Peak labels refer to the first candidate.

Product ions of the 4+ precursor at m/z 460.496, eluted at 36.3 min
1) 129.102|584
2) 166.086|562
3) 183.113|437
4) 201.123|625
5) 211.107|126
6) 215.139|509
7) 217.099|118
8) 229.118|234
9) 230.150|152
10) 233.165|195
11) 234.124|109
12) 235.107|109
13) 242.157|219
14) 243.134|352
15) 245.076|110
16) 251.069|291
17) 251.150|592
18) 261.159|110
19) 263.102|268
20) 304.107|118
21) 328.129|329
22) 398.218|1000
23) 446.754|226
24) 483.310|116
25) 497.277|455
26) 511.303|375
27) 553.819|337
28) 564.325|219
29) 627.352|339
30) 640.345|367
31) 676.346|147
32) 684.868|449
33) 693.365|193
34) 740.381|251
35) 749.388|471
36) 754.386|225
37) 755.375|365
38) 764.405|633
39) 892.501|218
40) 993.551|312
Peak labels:
m/z 564.325: y4
m/z 693.365: y5 +E
m/z 764.405: y6 +A
m/z 892.501: y7 +K
m/z 446.754: y7^2
m/z 993.551: y8 +T
m/z 497.277: y8^2
m/z 553.819: y9^2 +L
m/z 627.352: y10^2 +F
m/z 684.868: y11^2 +D
m/z 749.388: y12^2 +E
m/z 243.134: b2 +IE
m/z 129.102: y1-H2O
m/z 676.346: y5-NH3
m/z 740.381: y12-H2O^2
m/z 215.139: a2
Proposed sequence: IEVEDFLTKAENFRK
Match probability: 99%
Modified residues: none | Formula: C83H131N21O26 | Intensity explained: 44% | Bond coverage: 10 of 14 | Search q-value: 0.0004 | Stretches of unproven order: I1-E2, N12-K15

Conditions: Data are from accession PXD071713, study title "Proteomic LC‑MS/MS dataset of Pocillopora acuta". The sample under study is from Pocillopora acuta. Recorded for this sample: material: whole larvae (pool of 10); time: planula larva. Cleavage enzyme: trypsin. Mass spectrometer: Q Exactive HF. Fragmentation method: HCD.